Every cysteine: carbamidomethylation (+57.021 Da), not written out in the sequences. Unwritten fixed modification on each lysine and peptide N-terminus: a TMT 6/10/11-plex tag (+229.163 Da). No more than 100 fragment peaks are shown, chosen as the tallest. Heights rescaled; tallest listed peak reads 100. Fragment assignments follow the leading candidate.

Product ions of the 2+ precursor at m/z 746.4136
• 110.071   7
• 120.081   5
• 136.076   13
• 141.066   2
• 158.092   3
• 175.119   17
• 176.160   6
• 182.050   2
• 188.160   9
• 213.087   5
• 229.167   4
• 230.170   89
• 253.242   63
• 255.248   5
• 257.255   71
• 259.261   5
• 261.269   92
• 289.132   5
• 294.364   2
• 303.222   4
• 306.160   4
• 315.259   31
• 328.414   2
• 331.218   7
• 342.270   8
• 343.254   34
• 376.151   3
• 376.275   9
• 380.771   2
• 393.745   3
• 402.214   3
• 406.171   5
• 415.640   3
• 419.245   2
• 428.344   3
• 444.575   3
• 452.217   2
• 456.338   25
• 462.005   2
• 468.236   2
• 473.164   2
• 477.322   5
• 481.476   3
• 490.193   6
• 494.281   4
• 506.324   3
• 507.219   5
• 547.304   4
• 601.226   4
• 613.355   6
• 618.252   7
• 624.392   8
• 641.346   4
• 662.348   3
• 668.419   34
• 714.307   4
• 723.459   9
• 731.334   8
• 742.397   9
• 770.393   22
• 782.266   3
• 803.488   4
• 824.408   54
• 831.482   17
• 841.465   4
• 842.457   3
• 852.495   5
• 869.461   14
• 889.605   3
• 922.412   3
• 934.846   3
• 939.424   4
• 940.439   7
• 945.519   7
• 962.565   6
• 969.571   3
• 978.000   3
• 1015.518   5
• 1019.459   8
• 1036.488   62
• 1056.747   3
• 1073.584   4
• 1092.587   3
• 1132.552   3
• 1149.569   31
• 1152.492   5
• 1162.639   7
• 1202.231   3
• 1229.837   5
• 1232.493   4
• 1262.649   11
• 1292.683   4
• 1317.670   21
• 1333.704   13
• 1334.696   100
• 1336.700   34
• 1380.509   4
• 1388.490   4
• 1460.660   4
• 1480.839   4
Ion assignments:
mz,ion
136.08,Imm-Y
158.09,y1-NH3+
175.12,y1+
230.17,tag ion
289.13,y2-NH3+
306.16,y2+
315.26,a1+
343.25,b1+
376.15,PDY internal
402.21,y3-NH3+
406.17,YNQ internal
419.25,y3+
428.34,a2+
456.34,b2+
490.19,PDYN internal
547.30,y4+
618.25,PDYNQ internal
668.42,b4+
731.33,PDYNQL internal
803.49,a5+
824.41,y6+
831.48,b5+
922.41,y7-NH3+
945.52,b6+
1019.46,y8-NH3+
1036.49,y8+
1073.58,b7+
1132.55,y9-NH3+
1149.57,y9+
Putative peptide: ILPDYNQLMR
Certainty: 99%
Could also be: none
Molecular formula: C64[13C]4H111N16[15N]O18S
Monoisotopic mass: 1490.8118 Da
Matched intensity: 41%
Backbone bonds with an ion: 8 of 9
From protein: SAM domain-containing protein (MGAL_10B024937, A0A8B6DPV0)
Protein's organism: Mytilus galloprovincialis
Order not fixed by the main ion series: P3-D4

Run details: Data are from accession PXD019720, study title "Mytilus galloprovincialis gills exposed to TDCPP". Biological source: Mytilus galloprovincialis. Gill proteins extracted in urea/thiourea/CHAPS, pooled (4 gills), acetone-precipitated, reduced, alkylated, trypsin-digested, TMT6plex-labelled, high-pH reversed-phase fractionated (8 fractions); nanoLC-MS/MS on an LTQ Orbitrap Elite. Sample conditions: run type: fraction series; material: gills; mixed conditions: control, solvent control (acetone) and TDCPP 10 µg/L at 7 and 28 days; extract: high pH reversed-phase peptide fraction; fraction: fraction 6. Proteins were proteolysed with trypsin. Instrument: LTQ Orbitrap Elite.